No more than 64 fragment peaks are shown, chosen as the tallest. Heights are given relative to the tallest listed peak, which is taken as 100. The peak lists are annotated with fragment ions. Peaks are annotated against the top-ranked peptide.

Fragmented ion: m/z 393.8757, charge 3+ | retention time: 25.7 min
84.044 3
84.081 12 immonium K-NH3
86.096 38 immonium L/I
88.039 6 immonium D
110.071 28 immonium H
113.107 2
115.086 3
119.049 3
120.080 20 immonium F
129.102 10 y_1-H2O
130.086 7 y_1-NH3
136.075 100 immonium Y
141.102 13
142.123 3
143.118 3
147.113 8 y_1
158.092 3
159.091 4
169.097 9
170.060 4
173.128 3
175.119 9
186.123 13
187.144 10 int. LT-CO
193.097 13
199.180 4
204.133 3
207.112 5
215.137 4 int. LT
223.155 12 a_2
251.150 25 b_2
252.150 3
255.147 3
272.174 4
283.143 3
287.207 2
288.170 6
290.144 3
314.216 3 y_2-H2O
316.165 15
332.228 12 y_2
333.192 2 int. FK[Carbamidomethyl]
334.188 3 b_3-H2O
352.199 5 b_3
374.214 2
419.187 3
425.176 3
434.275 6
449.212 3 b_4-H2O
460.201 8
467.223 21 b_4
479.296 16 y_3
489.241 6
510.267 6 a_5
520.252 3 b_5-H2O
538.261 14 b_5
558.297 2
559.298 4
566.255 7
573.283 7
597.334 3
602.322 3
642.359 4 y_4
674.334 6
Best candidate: HLTDAYFK[Carbamidomethyl]K
Probability correct: 0.75
Close rivals: none in contention
Measured neutral mass: 1178.605 Da

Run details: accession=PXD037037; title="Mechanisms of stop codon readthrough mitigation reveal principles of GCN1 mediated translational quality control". Species in the dataset: Caenorhabditis elegans and Homo sapiens. Digestion protease: trypsin. Fragment spectra were generated by HCD and measured on Q Exactive HF.